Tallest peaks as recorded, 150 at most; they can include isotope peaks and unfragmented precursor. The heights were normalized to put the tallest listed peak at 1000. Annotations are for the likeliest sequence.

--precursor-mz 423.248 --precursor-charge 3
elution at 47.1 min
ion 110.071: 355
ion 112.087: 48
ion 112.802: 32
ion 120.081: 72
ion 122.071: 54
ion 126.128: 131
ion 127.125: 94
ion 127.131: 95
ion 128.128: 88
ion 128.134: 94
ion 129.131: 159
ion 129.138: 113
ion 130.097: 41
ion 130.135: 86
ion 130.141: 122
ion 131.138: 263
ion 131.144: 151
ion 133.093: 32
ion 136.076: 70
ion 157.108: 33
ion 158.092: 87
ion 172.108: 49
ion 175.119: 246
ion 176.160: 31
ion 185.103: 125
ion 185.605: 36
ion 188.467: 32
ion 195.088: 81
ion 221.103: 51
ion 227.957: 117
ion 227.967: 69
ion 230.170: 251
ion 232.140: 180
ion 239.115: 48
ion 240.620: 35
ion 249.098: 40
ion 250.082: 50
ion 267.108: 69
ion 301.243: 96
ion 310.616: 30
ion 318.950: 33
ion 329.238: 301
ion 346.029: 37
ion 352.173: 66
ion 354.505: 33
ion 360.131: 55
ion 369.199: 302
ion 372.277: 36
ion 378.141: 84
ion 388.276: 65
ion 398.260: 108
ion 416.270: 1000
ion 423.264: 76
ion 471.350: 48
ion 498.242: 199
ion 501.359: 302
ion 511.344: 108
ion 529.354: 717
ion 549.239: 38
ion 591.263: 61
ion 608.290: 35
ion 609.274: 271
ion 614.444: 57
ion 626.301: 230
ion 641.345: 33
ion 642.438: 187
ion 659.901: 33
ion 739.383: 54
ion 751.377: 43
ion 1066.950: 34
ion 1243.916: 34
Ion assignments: immonium H at 110.071, immonium R-NH3 at 112.087, reporter ion at 126.128, reporter ion at 127.125, reporter ion at 127.131, reporter ion at 128.128, reporter ion at 128.134, reporter ion at 129.131, reporter ion at 129.138, reporter ion at 130.135, reporter ion at 130.141, reporter ion at 131.138, reporter ion at 131.144, y1-H2O at 157.108, y1-NH3 at 158.092, y1 at 175.119, y3²⁺ at 185.103, y3²⁺+i at 185.605, int HG at 195.088, tag ion at 230.170, y2 at 232.140, int EH-CO at 239.115, y4-H2O²⁺ at 240.620, int EH-H2O at 249.098, int EH at 267.108, a1 at 301.243, b1 at 329.238, y3-NH3 at 352.173, y3 at 369.199, a2 at 388.276, b2-H2O at 398.260, b2 at 416.270, y4 at 498.242, a3 at 501.359, b3-H2O at 511.344, b3 at 529.354, y5-H2O at 608.290, y5-NH3 at 609.274, a4 at 614.444, y5 at 626.301, b4 at 642.438, y6 at 739.383
Peptide: (tmt)-VSLLQEHGR
Assignment confidence: 99%
Mods: a TMT 6/10/11-plex tag on the N-terminus
Chemical formula: C52[13C]4H95N16[15N]O16
Calculated monoisotopic mass: 1266.7247 Da
Protein match: Karst, isoform E (kst, A8JNJ6)
Position in protein: 2243-2251
Order taken from the database: none

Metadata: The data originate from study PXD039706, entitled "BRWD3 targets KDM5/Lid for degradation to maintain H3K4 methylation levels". Species of origin: Drosophila melanogaster. Sample details: material: embryos; time: 18-24 h after egg laying; extract: anti-HA immunoprecipitation; mixed conditions: BRWD3-HA IP and Oregon-R control IP, 3 replicates each. Protease used: trypsin. The measurements used Orbitrap Fusion as the mass spectrometer and HCD for fragmentation.